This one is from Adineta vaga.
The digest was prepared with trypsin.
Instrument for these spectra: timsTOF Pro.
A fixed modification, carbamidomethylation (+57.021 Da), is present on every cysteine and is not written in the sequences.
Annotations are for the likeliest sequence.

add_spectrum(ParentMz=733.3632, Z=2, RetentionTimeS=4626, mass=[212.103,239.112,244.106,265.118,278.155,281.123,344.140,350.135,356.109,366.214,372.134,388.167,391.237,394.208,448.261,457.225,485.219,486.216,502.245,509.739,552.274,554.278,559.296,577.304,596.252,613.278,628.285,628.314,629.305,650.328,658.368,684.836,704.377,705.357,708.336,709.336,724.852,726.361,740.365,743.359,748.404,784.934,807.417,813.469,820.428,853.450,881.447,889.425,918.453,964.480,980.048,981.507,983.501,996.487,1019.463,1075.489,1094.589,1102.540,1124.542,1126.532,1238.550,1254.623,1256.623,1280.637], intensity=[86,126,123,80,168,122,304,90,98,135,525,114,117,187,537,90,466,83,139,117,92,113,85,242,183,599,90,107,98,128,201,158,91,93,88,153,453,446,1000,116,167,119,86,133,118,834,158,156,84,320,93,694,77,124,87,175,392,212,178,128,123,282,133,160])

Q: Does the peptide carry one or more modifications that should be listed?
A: Negative.

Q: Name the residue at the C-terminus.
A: Lysine (K)

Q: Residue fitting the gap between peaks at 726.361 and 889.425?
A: Gap 163.064: tyrosine (Y), residue mass 163.063.

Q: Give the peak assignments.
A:
278.16 y2 +MK
391.24 y3 +L
448.26 y4 +G
577.30 y5 +E
740.37 y6 +Y
853.45 y7 +I
981.51 y8 +Q
1094.59 y9 +I
1254.62 y10 +C
684.84 y11^2+ +N
212.10 b2 +PN
372.13 b3 +C
485.22 b4 +I
613.28 b5 +Q
726.36 b6 +I
889.43 b7 +Y
1075.49 b9 +EG
559.30 y5-18
964.48 y8-17
596.25 b5-17
709.34 b6-17
344.14 a3
457.23 a4
724.85 p-17^2+
350.14 internal-YEG
388.17 internal-NCI

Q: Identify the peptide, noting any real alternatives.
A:
#1 PNCIQIYEGLMK (prob. 0.99)

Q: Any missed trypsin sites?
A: None.